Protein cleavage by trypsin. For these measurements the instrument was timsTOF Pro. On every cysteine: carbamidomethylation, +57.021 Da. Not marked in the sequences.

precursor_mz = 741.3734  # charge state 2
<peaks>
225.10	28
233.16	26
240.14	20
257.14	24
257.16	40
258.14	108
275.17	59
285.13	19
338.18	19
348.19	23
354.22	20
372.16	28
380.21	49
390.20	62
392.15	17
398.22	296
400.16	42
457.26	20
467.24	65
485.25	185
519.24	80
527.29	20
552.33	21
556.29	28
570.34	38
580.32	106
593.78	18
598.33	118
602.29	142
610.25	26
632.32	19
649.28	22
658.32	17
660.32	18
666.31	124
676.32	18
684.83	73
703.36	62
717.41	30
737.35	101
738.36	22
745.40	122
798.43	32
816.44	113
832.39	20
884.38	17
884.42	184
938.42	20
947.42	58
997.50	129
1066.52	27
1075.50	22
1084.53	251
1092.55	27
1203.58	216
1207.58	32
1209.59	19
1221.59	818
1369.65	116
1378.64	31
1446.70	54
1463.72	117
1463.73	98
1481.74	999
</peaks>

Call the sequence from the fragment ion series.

Neutral precursor mass: 1480.732 Da, from m/z 741.3734 at charge 2+.

y ladder as read from the C-terminus, with water plus a proton (19.018) as the base:
y2 275.17: +256.15 = a gap consistent with K + Q
y3 390.20: +115.03 = D
y4 519.24: +129.04 = E
y5 666.31: +147.07 = F
y6 737.35: +71.04 = A
y7 884.42: +147.07 = F
y8 997.50: +113.08 = L/I
y9 1084.53: +87.03 = S
y10 1221.59: +137.06 = H
Between the last y ion and the whole peptide (MH+): 260.15 = a gap consistent with F + L/I

For the b series, read from the N-terminus and start from a proton (1.007):
b(n) 398.22: +397.21 = a gap that this step does not resolve
b(n) 485.25: +87.03 = S
b(n) 598.33: +113.08 = L/I
b(n) 745.40: +147.07 = F
b(n) 816.44: +71.04 = A
b(n) 1092.55: +276.11 = a gap consistent with E + F
b(n) 1207.58: +115.03 = D
Subtracting water and the last b ion from MH+: 256.15 = a gap consistent with K + Q

These steps get as far as {260.15}HSLFAFED{256.15}, leaving the gaps open. Each L may be isoleucine.

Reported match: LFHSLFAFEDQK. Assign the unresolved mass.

LF accounts for the 260.15 gap (calc. 260.152).
QK accounts for the 256.15 gap (calc. 256.154).
Whole peptide: calculated 1480.735 Da, measured 1480.732.

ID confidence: 0.99
Peak assignments: {"y2+": 275.17, "y3+": 390.20, "y4+": 519.24, "y5+": 666.31, "y6+": 737.35, "y7+": 884.42, "y8+": 997.50, "y9+": 1084.53, "y10+": 1221.59, "y11++": 684.83, "b3+": 398.22, "b4+": 485.25, "b5+": 598.33, "b6+": 745.40, "b7+": 816.44, "b9+": 1092.55, "b10+": 1207.58, "y2-H2O+": 257.16, "y2-NH3+": 258.14, "y5-NH3+": 649.28, "y9-H2O+": 1066.52, "y10-H2O+": 1203.58, "y10-H2O++": 602.29, "y11-NH3++": 676.32, "b3-H2O+": 380.21, "b4-H2O+": 467.24, "b5-H2O+": 580.32, "b7-H2O+": 798.43, "a2+": 233.16, "a5+": 570.34, "a6+": 717.41, "p+": 1481.74, "int(HS)": 225.10, "int(FH)": 285.13, "int(HSL)": 338.18, "int(SLF)": 348.19, "int(FHS)": 372.16, "int(FED)": 392.15}